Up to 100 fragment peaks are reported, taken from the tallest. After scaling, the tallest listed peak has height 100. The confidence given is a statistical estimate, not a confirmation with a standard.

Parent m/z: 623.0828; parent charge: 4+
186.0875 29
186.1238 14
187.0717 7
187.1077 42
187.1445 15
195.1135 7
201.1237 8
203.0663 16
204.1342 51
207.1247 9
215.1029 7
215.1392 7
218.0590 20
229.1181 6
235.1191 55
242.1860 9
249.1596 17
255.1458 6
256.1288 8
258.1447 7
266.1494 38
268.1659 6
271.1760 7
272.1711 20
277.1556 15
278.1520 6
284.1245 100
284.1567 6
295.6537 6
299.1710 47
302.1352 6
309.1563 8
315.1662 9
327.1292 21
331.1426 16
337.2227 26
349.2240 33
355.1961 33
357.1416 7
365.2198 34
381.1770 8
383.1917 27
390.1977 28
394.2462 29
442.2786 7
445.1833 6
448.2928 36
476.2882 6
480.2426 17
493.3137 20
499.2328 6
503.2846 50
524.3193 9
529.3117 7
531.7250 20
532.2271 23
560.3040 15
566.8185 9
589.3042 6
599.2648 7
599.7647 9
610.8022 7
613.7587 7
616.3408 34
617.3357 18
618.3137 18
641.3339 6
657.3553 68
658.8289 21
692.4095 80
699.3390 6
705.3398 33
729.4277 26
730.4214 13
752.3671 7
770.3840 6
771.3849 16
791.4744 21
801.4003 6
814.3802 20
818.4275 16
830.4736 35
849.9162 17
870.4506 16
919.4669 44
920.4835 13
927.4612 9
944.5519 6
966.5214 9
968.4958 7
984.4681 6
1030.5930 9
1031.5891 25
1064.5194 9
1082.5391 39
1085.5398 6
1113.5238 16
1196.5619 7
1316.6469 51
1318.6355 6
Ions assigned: 284.1245 = internal PGE; 692.4095 = b(7); 1316.6469 = y(12); 204.1342 = y(2); 503.2846 = y(5); 299.1710 = b(3); 919.4669 = y(9); 187.1077 = y(2)-NH3; 1082.5391 = y(10); 266.1494 = internal PPA; 365.2198 = internal PPAV; 705.3398 = y(7); 186.0875 = b(2); 394.2462 = internal KPPA; 390.1977 = y(4); 383.1917 = internal VPGE; 791.4744 = b(8); 658.8289 = y(12)++; 618.3137 = y(6); 480.2426 = internal PGEVP; 849.9162 = y(16)++; 818.4275 = y(8); 186.1238 = y(2)-H2O; 315.1662 = y(3)-H2O; 524.3193 = b(5); 1064.5194 = y(10)-H2O; 271.1760 = a(3); 268.1659 = internal PAV; 801.4003 = y(15)++; 499.2328 = internal PHYT
Sequence: NALKPPAVPGEVPHYTLSDLGEGK (0.99)
Calculated mass: 2488.2962 Da | Matched intensity: 48% | Protein match: EF-hand domain-containing protein (LMXM_08_1120, E9AMI2) | Residues: 544-567 | Taxon: Leishmania mexicana | Neutral mass: 2488.302 Da | Order taken from the database: N1-A2, K4-P5, P6-A7, G10-V12, P13-H14, G21-E22, G23-K24

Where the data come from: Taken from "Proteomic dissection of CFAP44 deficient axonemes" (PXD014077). The analysed material came from Leishmania mexicana MHOM/GT/2001/U1103. Recorded for this sample: strain: MHOM/GT/2001/U1103 Cas9 T7; material: flagellar skeletons (axonemes) of promastigotes; genotype: parental (Cas9 T7); extract: detergent- and salt-insoluble flagellar skeleton fraction. Enzyme: trypsin. Peptides were fragmented with HCD and the spectra were recorded on Q Exactive.